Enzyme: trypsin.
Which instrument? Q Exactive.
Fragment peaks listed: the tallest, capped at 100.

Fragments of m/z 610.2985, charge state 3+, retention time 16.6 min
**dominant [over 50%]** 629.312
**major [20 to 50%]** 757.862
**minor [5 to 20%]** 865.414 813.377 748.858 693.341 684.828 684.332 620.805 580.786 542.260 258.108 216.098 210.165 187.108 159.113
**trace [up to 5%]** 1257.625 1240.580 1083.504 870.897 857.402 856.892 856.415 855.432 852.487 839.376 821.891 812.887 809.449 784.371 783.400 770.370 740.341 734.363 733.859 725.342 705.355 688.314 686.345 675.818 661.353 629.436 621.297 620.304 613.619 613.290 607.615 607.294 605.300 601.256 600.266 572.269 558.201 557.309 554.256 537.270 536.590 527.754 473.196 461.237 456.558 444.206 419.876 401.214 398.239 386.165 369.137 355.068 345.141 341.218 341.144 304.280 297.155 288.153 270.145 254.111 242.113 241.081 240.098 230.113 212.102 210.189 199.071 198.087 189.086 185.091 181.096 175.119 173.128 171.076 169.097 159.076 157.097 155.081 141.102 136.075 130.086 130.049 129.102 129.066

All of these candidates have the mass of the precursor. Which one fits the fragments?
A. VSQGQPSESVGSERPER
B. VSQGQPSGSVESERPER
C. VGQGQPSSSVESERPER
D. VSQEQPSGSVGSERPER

Option: D; peptide: VSQEQPSGSVGSERPER. Compare the matched b and y ions: 10 for A, 9 for B, 6 for C and 15 for D.

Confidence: 99%
Matched peaks: {"VG-CO internal": 129.102, "VG internal": 157.097, "a2+": 159.113, "b2-H2O+": 169.097, "y1+": 175.119, "PS internal": 185.091, "b2+": 187.108, "SQ-H2O internal": 198.087, "SQ internal": 216.098, "QE-CO internal": 230.113, "QE-H2O internal": 240.098, "PSG internal": 242.113, "QE internal": 258.108, "b3-H2O+": 297.155, "SQE internal": 345.141, "QEQ internal": 386.165, "y3+": 401.214, "b4+": 444.206, "SQEQ internal": 473.196, "y10++": 537.270, "b5-H2O+": 554.256, "y4+": 557.309, "b5+": 572.269, "y11++": 580.786, "y12-H2O++": 620.304, "y12-NH3++": 620.805, "y12++": 629.312, "y13-H2O++": 684.332, "y13-NH3++": 684.828, "y13++": 693.341, "y14-H2O++": 748.858, "y14++": 757.862, "y15-H2O++": 812.887, "b8+": 813.377, "y15++": 821.891, "y16-NH3++": 856.892, "y16++": 865.414, "y12-NH3+": 1240.580, "y12+": 1257.625}